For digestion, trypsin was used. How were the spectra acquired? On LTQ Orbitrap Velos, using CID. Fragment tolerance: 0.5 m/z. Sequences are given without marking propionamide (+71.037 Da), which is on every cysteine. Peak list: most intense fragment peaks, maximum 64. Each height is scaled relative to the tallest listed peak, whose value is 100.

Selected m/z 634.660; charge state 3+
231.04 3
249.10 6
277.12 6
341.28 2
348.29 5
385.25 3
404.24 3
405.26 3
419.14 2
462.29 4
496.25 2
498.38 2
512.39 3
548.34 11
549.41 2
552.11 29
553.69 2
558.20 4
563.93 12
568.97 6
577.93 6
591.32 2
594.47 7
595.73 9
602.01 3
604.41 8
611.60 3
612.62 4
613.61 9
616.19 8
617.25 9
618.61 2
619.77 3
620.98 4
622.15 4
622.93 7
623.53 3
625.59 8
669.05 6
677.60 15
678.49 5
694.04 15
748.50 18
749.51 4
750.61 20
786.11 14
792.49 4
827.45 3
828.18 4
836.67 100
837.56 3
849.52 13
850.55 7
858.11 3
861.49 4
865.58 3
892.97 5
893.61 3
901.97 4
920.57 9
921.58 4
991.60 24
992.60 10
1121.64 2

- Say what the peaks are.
  b4-H2O (385.25); b5-H2O (498.38); y4 (548.34); y4 isotope (549.41); y9 2+ (563.93); b10 2+ (577.93); b11 2+ (613.61); y5 (677.60); y5 isotope (678.49); y11 2+ (694.04); y6 (748.50); y6 isotope (749.51); y12 2+ (750.61); y13 2+ (786.11); y14 2+ (836.67); y7 (861.49)

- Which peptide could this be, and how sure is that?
  - VMTAIEMHQIAEPYIR | 0.99

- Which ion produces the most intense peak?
  m/z 836.67 = y14 2+; the last 14 residues (TAIEMHQIAEPYIR), charge 2+.

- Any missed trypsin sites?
  No missed cleavages.

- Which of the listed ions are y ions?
  y4, y5, y6, y7, y9, y11, y12, y13 and y14.